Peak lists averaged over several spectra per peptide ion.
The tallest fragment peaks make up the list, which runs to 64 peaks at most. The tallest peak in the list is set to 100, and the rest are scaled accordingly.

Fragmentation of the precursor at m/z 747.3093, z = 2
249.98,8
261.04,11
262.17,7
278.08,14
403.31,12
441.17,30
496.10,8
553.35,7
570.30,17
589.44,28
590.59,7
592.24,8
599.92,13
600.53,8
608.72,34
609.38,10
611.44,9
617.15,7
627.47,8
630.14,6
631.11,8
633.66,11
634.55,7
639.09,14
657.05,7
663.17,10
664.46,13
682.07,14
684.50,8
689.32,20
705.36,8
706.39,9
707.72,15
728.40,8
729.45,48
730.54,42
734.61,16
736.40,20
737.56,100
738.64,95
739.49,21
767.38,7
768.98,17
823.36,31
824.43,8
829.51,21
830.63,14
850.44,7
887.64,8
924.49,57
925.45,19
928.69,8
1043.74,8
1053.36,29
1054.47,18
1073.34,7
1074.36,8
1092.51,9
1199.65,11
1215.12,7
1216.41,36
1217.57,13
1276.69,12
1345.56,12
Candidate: NYYETSM(ox)WNNR
Confidence in the match: very strong, 98%
Protein match: DNA/RNA-binding protein ALBA2 (ALBA2, Q8IDN4)
Position in protein: 195-205
Protein's organism: Plasmodium falciparum
Order taken from the database: N1-Y2, N9-R11
Fragment matches:
249.98 a2
261.04 b2-NH3
278.08 b2
403.31 y3
441.17 b3
553.35 b4-NH3
570.30 b4
589.44 y4
590.59 y4 iso1
599.92 y9-H2O^2
608.72 y9^2
736.40 y5
823.36 y6
824.43 y6 iso1
924.49 y7
925.45 y7 iso1
1053.36 y8
1054.47 y8 iso1
1073.34 b8-H2O
1074.36 b8-NH3
1216.41 y9
1217.57 y9 iso1

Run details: Species sampled: Plasmodium falciparum. Note that fragmentation was by CID. The fragment scans are low resolution (about ±0.5 m/z).